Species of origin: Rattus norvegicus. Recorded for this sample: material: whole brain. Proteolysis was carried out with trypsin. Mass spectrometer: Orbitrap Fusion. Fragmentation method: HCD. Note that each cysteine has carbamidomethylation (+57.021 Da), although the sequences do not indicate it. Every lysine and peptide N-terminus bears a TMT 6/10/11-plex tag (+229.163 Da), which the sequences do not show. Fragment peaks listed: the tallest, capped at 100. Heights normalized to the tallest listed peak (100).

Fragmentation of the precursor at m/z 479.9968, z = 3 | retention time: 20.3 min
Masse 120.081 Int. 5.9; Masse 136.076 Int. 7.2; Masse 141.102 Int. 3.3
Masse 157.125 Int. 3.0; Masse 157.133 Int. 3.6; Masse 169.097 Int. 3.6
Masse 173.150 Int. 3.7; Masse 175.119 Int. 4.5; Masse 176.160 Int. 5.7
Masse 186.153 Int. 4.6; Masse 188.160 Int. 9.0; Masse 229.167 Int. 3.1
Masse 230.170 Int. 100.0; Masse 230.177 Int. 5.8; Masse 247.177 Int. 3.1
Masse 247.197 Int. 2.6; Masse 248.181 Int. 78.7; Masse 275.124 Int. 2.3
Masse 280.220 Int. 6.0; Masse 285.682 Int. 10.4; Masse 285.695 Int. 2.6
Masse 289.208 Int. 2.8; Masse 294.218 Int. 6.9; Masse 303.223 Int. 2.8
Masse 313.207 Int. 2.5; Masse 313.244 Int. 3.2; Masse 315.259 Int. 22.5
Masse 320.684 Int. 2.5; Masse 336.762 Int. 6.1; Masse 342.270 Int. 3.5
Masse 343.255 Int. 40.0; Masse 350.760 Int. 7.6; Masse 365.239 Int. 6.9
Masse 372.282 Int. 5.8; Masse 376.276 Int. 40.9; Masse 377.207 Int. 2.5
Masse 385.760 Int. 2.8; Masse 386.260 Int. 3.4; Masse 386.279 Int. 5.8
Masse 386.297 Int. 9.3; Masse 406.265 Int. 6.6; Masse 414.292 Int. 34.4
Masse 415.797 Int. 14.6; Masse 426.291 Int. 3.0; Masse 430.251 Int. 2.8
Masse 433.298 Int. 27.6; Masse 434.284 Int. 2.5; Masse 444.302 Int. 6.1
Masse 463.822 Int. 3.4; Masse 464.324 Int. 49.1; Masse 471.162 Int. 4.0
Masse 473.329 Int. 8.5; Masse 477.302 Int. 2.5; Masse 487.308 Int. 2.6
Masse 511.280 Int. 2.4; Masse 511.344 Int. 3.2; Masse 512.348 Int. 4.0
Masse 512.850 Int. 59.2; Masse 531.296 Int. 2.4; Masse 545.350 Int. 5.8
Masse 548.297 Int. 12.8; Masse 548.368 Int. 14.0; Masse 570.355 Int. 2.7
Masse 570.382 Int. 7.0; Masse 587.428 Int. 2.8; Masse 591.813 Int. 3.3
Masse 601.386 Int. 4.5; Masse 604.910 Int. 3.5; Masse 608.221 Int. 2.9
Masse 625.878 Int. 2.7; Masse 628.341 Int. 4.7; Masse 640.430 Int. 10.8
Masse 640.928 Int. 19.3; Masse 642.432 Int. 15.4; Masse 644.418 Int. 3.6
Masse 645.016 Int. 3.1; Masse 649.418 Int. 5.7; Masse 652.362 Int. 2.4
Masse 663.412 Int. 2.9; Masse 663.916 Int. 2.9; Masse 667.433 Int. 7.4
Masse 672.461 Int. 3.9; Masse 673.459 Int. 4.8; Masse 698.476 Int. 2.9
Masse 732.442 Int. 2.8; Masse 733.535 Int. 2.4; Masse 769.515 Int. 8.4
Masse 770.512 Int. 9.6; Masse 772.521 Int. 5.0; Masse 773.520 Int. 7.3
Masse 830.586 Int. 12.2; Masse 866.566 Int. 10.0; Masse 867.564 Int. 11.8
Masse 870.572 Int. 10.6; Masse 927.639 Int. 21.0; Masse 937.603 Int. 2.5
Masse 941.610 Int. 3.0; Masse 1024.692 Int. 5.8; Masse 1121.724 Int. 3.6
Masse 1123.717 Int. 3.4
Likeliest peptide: LAPPPKK (firm)
Monoisotopic mass: 1436.9688 Da | Bonds covered: 6 of 6 | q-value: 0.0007 | Organism: Rattus norvegicus | Measured neutral mass: 1436.969 Da | Order not shown by the fragments: none
Ions assigned:
- 376.276: y1
- 733.535: y2
- 830.586: y3
- 415.797: y3++
- 927.639: y4
- 464.324: y4++
- 1024.692: y5
- 512.850: y5++
- 548.368: y6++
- 343.255: b1
- 414.292: b2
- 511.344: b3
- 315.259: a1
- 386.297: a2
- 230.170: cleaved tag